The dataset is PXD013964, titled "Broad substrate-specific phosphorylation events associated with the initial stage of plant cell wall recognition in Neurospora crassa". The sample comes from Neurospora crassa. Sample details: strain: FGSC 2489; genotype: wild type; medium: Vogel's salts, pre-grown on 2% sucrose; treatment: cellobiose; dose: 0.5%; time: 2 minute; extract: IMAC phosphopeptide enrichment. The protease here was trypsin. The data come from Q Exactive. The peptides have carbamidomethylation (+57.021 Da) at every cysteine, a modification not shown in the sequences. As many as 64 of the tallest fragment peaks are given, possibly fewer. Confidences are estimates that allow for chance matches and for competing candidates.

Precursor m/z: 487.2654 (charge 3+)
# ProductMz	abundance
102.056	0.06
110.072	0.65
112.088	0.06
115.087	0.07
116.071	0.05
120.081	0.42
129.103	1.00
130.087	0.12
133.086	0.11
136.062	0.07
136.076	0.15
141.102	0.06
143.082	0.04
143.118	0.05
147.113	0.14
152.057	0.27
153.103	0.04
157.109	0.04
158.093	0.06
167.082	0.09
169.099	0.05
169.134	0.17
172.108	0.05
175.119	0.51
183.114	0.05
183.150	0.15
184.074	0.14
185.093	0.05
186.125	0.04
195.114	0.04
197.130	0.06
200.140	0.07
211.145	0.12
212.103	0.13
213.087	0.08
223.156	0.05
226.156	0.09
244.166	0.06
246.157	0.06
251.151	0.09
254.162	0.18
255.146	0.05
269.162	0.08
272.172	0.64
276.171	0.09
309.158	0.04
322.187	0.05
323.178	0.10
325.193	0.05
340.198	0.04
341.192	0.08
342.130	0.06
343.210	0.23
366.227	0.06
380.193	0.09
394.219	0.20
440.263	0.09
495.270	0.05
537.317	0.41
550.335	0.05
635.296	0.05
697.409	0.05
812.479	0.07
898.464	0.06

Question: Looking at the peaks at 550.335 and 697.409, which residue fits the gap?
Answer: Subtraction gives 147.074, which matches the residue mass of phenylalanine (F) (147.068).

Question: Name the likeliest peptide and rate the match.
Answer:
1. KPNPIFKPVS[Phospho]PR - near certain

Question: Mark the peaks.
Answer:
175.119: y1
272.172: y2
635.296: y5
226.156: b2
340.198: b3
550.335: b5
697.409: b6
157.109: y1-H2O
158.093: y1-NH3
254.162: y2-H2O
255.146: y2-NH3
341.192: y3-H3PO4
440.263: y4-H3PO4
537.317: y5-H3PO4
269.162: y5-H3PO4 2+
812.479: y7-H3PO4
322.187: b3-H2O
309.158: int PNP
112.088: imm R-NH3
120.081: imm F

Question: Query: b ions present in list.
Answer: b2, b3, b5 and b6.

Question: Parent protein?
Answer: DNA replication ATP-dependent helicase/nuclease (NCU04749, V5IKU3), residues 1629 to 1640.